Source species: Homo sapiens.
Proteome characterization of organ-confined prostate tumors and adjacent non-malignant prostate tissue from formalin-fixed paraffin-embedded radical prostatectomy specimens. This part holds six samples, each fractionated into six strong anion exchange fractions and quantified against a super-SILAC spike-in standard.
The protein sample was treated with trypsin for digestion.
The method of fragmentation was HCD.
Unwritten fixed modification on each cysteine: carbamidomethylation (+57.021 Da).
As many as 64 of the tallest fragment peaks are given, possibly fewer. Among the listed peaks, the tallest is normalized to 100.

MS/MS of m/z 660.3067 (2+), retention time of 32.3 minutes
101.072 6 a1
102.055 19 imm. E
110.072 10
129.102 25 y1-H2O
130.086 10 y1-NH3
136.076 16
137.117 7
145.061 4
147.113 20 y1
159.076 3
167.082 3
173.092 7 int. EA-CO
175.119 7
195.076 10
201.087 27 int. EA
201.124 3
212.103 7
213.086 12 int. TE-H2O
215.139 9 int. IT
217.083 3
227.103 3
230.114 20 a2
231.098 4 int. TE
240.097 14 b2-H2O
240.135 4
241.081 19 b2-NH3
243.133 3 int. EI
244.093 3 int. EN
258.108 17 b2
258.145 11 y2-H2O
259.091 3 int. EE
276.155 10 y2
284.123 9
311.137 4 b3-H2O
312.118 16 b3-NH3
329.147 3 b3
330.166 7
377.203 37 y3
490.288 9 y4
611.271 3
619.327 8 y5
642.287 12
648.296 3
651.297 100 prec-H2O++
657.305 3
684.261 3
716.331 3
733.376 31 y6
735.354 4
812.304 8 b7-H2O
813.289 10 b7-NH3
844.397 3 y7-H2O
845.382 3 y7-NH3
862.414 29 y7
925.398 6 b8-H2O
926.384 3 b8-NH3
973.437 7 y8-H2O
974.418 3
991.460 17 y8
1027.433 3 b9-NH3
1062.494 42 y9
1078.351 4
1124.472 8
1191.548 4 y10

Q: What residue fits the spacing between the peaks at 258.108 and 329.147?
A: The peaks are 71.039 apart, matching alanine (A) with residue mass 71.037.

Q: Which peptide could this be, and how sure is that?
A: QEAEENEITEK
Chance of being right: 0.99

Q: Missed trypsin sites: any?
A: None.